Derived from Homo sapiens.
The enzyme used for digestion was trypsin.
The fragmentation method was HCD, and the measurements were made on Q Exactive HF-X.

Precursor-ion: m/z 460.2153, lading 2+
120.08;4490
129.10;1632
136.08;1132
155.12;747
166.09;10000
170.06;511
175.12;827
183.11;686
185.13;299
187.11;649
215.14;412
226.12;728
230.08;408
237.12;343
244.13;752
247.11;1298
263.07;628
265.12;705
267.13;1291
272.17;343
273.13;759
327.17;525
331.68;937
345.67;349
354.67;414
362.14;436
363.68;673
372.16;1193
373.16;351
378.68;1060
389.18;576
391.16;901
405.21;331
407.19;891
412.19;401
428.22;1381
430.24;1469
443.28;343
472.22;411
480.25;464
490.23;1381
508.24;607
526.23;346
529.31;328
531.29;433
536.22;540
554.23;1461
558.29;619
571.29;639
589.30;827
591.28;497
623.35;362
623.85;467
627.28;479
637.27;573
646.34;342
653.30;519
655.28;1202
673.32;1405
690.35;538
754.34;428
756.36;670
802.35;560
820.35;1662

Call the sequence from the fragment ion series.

The precursor is at m/z 460.2153, its charge is 2+, and its neutral mass is 918.416 Da.

Reading from the C-terminal end, the y series starts at water plus a proton (19.018):
y1 166.09: +147.07 = F
y2 267.13: +101.04 = T
y4 558.29: +291.16 = a gap consistent with K + Y
y5 673.32: +115.03 = D
y6 820.35: +147.03 = M(+15.99)
Final y -> MH+: 99.07 = V

For the b series, read from the N-terminus and start from a proton (1.007):
b2 247.11: +246.10 = a gap consistent with M(+15.99) + V
b3 362.14: +115.03 = D
b4 490.23: +128.09 = K
b5 653.30: +163.07 = Y
b6 754.34: +101.04 = T
Whole peptide (MH+, less water) minus the last b ion: 147.07 = F

VM[+15.9949]DKYTF is the matched peptide, and its calculated mass is 918.416 Da.

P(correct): 99%
Ion assignments:
166.09 → y1
267.13 → y2
558.29 → y4
673.32 → y5
820.35 → y6
247.11 → b2
362.14 → b3
490.23 → b4
653.30 → b5
754.34 → b6
412.19 → y3-H2O
756.36 → y6-CH4SO
802.35 → y6-H2O
183.11 → b2-CH4SO
472.22 → b4-H2O
589.30 → b5-CH4SO
690.35 → b6-CH4SO
428.22 → precursor-CH4SO²⁺
237.12 → internal-YT-CO
244.13 → internal-DK
263.07 → internal-M[+15.9949]D
265.12 → internal-YT
391.16 → internal-M[+15.9949]DK
407.19 → internal-DKY
508.24 → internal-DKYT
554.23 → internal-M[+15.9949]DKY
120.08 → immonium F
136.08 → immonium Y